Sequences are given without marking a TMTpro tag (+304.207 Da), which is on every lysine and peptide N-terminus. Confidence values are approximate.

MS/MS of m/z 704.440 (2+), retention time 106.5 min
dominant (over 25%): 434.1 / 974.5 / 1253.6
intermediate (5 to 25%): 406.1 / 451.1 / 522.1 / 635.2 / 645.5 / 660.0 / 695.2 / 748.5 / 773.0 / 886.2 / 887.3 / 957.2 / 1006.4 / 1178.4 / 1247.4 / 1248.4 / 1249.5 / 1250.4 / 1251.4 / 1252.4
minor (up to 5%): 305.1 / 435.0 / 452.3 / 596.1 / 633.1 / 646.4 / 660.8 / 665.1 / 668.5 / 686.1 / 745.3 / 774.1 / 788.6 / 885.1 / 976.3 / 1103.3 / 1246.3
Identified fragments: y1 +K at 451.1, y2 +A at 522.1, y3 +L at 635.2, y4 +L at 748.5, y6 +PE at 974.5, b1 +E at 434.1, b3 +PE at 660.0, b4 +L at 773.0, b5 +L at 886.2, b6 +A at 957.2, a1 at 406.1, a4 at 745.3, prec-H2O²⁺ at 695.2, b1 isotope at 435.0, y1 isotope at 452.3, b3 isotope at 660.8, b4 isotope at 774.1, b5 isotope at 887.3
Best candidate: EPELLAK 0.95
Modifications: only the fixed ones; Elemental formula: C52[13C]14H112N10[15N]4O18; Share of listed intensity explained: 62%; Bonds covered: 5 of 6; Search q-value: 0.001; Residues the ladder does not order: P2-E3

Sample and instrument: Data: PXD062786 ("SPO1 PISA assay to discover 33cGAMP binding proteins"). Sample source (organism): Bacillus phage SPO1. Recorded for this sample: material: phage-infected cell lysate; extract: soluble protein after heat treatment (PISA); multiplexed conditions: buffer control, 3′3′-cGAMP 200 µM, 3′3′-cGG 200 µM; heat gradient 48–58 °C. Proteolysis was carried out with trypsin. MS/MS on Orbitrap Eclipse, fragmentation by CID. MS2 resolution: low (0.5 m/z tolerance).